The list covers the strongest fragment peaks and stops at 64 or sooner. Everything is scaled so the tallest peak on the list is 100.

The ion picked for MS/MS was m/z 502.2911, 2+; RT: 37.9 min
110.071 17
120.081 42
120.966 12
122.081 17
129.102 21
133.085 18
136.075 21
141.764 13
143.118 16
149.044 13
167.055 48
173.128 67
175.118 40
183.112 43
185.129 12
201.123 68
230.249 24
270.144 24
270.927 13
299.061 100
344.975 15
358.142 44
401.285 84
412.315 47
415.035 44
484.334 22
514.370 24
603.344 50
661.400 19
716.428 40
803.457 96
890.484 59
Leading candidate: LSSLSDLLR
Confidence: 0.99
Modified residues: none
Error: -3.3 ppm
Matched intensity: 49%
Species: Vibrio cholerae
Peak assignments: 173.128 a2; 175.118 y1; 183.112 b2-H2O; 201.123 b2; 270.144 b3-H2O; 401.285 y3; 603.344 y5; 716.428 y6; 803.457 y7; 890.484 y8

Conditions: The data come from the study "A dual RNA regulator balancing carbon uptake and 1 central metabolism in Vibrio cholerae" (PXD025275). Sample organism: Vibrio cholerae O1 biovar El Tor str. N16961. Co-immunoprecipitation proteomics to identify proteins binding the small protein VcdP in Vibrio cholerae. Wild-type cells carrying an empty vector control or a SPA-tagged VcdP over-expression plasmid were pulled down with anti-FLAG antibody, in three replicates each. Recorded for this sample: material: cell lysate immunoprecipitate; genotype: wild type with SPA-tagged vcdP over-expression plasmid; treatment: anti-FLAG pull-down; medium: LB; time: mid-log phase. Enzyme used for proteolysis: trypsin. Fragmentation: HCD; instrument: Q Exactive Plus.